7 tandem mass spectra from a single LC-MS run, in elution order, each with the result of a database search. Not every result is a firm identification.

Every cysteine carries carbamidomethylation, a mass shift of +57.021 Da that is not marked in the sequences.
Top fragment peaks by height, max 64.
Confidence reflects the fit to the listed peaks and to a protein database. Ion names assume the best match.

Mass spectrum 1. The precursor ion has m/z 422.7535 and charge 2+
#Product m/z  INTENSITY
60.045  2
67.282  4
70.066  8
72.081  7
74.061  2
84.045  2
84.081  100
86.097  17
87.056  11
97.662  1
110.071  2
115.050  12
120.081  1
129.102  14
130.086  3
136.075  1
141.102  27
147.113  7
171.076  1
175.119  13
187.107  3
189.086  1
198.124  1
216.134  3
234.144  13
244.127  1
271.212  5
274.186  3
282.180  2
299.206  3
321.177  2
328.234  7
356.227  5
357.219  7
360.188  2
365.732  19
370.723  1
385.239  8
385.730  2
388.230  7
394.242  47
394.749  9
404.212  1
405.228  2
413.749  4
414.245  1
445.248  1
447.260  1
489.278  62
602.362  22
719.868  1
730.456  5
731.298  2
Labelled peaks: 72.08 (imm V), 74.06 (imm T), 86.10 (imm L/I), 175.12 (y1), 274.19 (y2), 328.23 (a2), 356.23 (b2), 388.23 (y4), 413.75 (parent-H2O 2+), 489.28 (y5), 602.36 (y6)
Putative peptide: K(+114.04)LTGGVR
Confidence in the match: 0.85
Runners-up: other, 0.15
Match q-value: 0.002 | Measured neutral mass: 843.492 Da

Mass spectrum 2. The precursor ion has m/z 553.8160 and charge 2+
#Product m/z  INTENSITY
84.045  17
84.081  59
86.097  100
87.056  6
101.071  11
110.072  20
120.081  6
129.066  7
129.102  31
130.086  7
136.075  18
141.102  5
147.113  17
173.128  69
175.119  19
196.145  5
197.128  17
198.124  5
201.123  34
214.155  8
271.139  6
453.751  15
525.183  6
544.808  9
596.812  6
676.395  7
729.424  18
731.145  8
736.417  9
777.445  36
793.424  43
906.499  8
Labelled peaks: 84.08 (imm K-NH3), 86.10 (imm L/I), 129.10 (y1-H2O), 130.09 (y1-NH3), 147.11 (y1), 173.13 (a2), 201.12 (b2), 453.75 (y7 2+), 544.81 (parent-H2O 2+), 729.42 (y6-CH4SO), 736.42 (y5), 793.42 (y6), 906.50 (y7)
Putative peptide: SLIGM(+15.99)TK(+114.04)VK
Confidence in the match: 0.55
Runners-up: other, 0.45
Measured neutral mass: 1105.617 Da

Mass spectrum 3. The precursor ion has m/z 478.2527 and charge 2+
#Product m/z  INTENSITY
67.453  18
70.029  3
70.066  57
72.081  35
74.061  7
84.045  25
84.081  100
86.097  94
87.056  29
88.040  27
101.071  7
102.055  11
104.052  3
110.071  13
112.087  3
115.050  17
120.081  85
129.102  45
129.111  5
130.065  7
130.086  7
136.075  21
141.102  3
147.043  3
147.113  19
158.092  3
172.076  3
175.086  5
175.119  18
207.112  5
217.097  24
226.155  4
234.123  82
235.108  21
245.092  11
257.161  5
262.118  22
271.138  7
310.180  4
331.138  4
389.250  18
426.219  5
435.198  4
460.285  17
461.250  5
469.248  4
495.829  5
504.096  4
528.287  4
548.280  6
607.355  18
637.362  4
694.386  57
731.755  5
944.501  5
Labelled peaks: 84.08 (imm K-NH3), 87.06 (a1), 120.08 (imm F), 129.10 (y1-H2O), 130.09 (y1-NH3), 147.11 (y1), 234.12 (a2), 245.09 (b2-NH3), 262.12 (b2), 331.14 (b3-H2O), 389.25 (y2), 460.29 (y3), 461.25 (internal FAK(+114.04)), 469.25 (parent-H2O 2+), 548.28 (internal SFAK(+114.04)), 607.36 (y4), 694.39 (y5)
Putative peptide: NFSFAK(+114.04)K
Confidence in the match: 0.95
Runners-up: nothing close
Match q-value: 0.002 | Measured neutral mass: 954.491 Da

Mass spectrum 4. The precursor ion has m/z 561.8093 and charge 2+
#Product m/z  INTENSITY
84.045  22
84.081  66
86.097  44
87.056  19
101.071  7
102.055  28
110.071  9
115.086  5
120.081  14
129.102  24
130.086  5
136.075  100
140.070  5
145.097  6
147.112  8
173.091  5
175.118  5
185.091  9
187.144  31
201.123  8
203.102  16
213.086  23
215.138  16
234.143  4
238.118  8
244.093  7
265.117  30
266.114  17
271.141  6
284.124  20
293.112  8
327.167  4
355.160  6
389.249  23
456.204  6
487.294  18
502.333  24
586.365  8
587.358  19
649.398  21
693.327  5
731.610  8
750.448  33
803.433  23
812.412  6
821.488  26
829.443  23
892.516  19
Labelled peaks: 84.05 (imm E-H2O), 84.08 (imm K-NH3), 86.10 (imm L/I), 102.06 (a1), 120.08 (imm F), 129.10 (y1-H2O), 130.09 (y1-NH3), 147.11 (y1), 203.10 (a2), 213.09 (b2-H2O), 284.12 (b3-H2O), 355.16 (b4-H2O), 389.25 (y2), 456.20 (b5-H2O), 502.33 (y3), 649.40 (y4), 750.45 (y5), 821.49 (y6), 892.52 (y7)
Putative peptide: ETAATFLK(+114.04)K
Confidence in the match: 0.99
Runners-up: nothing close
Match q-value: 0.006 | Measured neutral mass: 1121.604 Da

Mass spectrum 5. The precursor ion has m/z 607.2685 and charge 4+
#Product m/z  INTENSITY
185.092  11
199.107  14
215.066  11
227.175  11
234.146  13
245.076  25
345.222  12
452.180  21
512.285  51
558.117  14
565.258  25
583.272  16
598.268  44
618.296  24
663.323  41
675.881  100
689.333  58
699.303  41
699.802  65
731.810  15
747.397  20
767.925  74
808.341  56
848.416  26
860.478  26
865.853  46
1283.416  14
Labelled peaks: 452.18 (b4-H2O), 565.26 (b5-H2O), 583.27 (b5), 598.27 (y8 2+), 699.30 (y10 2+), 699.80 (y10 2+ M+1), 808.34 (y12 2+), 865.85 (y13 2+)
Putative peptide: QPDELLDSMSDWCK(+114.04)EHHGK
Confidence in the match: 0.85
Runners-up: QPDELLDSMSDWCKEHHGK(+114.04), 0.05
Positional isomers that this scan does not fully resolve.
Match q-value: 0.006 | Measured neutral mass: 2425.045 Da

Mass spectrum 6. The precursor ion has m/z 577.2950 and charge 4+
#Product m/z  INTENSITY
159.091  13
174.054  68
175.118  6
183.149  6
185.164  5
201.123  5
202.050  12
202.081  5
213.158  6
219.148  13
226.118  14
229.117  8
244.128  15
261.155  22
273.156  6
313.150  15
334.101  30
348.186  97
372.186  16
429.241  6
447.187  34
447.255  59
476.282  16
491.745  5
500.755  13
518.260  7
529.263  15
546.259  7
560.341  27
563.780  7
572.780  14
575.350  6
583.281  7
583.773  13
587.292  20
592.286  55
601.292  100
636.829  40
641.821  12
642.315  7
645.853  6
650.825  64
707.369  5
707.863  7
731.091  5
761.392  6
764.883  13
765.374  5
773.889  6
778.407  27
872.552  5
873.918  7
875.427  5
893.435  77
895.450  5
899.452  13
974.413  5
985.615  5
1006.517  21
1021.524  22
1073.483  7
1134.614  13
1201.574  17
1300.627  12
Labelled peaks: no assignments
Putative peptide: no reliable match
Measured neutral mass: 2305.151 Da

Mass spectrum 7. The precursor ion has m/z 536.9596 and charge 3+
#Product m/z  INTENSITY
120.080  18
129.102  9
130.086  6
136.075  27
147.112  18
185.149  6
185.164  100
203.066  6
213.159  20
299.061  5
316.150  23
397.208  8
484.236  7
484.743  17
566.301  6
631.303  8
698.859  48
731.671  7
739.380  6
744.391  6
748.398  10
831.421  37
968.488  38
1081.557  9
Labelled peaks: no assignments
Putative peptide: not identified
Measured neutral mass: 1607.857 Da

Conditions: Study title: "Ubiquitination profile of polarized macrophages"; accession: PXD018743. The sample was taken from Mus musculus. Conditions of this sample: material: macrophages; treatment: interleukin-4; extract: K-ε-GG ubiquitin remnant peptide enrichment. The digesting enzyme was trypsin. Tandem mass spectra were obtained on Q Exactive by means of HCD fragmentation.